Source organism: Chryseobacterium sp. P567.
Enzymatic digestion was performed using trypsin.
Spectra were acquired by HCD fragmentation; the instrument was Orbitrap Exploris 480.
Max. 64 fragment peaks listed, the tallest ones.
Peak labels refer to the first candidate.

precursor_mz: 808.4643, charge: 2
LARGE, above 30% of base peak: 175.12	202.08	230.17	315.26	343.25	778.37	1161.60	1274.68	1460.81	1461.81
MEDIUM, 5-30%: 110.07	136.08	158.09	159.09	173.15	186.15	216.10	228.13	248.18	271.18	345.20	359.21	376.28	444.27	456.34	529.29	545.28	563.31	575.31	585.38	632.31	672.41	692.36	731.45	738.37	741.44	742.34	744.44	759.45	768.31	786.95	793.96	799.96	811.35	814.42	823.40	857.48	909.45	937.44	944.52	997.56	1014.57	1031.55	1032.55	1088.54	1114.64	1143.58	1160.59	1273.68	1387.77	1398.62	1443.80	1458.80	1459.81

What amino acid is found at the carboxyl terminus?
R, arginine.

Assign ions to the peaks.
175.12 = y1 +R, 857.48 = y8, 944.52 = y9 +S, 1031.55 = y10 +S, 1160.59 = y11 +E, 1273.68 = y12 +I, 343.25 = b1 +[TMT6plex]-L, 456.34 = b2 +I, 585.38 = b3 +E, 672.41 = b4 +S, 759.45 = b5 +S, 1014.57 = b8 +PGT, 158.09 = y1-NH3, 271.18 = y2-NH3, 741.44 = b5-H2O, 315.26 = a1, 731.45 = a5, 230.17 = tag ion, 1032.55 = y10 13C

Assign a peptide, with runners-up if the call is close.
[TMT6plex]-LIESSPGTVSQIR (very strong, 99%)

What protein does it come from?
DNA repair protein RadA (radA, A0A5R9PLF9, Chryseobacterium indologenes), residues 177 to 189 (not unique: other genes encoding it, 1).

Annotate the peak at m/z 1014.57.
The ion at m/z 1014.57 is b8, corresponding to the first 8 residues (LIESSPGT), charge 1+.

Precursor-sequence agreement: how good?
We calculate m/z 808.4645, so the error is -0.2 ppm.